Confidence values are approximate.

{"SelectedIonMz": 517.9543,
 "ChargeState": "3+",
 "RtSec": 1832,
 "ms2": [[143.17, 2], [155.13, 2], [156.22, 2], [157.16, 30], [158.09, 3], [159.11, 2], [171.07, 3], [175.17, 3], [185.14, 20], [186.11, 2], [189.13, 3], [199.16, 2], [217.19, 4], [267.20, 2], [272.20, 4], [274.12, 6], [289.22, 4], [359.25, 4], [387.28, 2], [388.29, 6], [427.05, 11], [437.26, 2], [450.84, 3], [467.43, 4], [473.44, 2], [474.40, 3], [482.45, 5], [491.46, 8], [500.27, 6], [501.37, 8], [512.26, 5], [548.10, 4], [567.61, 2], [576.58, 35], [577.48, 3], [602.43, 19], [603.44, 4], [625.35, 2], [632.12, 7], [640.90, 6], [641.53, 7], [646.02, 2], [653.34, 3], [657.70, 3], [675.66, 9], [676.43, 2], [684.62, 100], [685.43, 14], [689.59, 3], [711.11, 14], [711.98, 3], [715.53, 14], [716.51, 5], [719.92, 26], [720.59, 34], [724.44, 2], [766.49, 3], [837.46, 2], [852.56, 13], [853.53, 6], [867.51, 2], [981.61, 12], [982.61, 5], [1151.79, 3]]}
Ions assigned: {"y1 +R": 175.17, "y2 +N": 289.22, "y3 +V": 388.29, "y4 +I": 501.37, "y5 +T": 602.43, "y6 +L": 715.53, "y7 +H": 852.56, "y7^2": 427.05, "y8 +E": 981.61, "y8^2": 491.46, "y9^2 +I": 548.10, "y10 +G": 1151.79, "y10^2": 576.58, "y11^2 +E": 640.90, "y12^2 +S": 684.62, "y13^2 +A": 719.92, "b2 +LA": 185.14, "b8": 837.46, "b13^2": 689.59, "y12-18^2": 675.66, "y13-18^2": 711.11, "a2 or y1-18": 157.16, "y5+i": 603.44, "y6+i": 716.51, "y7+i": 853.53, "y8+i": 982.61}
Candidates:
1. LASEGIEHLTIVNR	firm
Modified residues: none; Monoisotopic mass: 1550.8417 Da; Precursor mass error: -0.4 ppm; Bond coverage: 13 of 13; Source protein: Shikimate dehydrogenase (NADP(+)) (aroE, B8I7B9); Location: 148-161; Species: Ruminiclostridium cellulolyticum; Order not fixed by the main ion series: none

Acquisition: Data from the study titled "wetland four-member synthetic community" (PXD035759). Peptides were produced with trypsin as the protease. Recorded with HCD fragmentation (instrument: LTQ Orbitrap Elite). Fragments were measured at unit resolution, so match them within 0.5 m/z.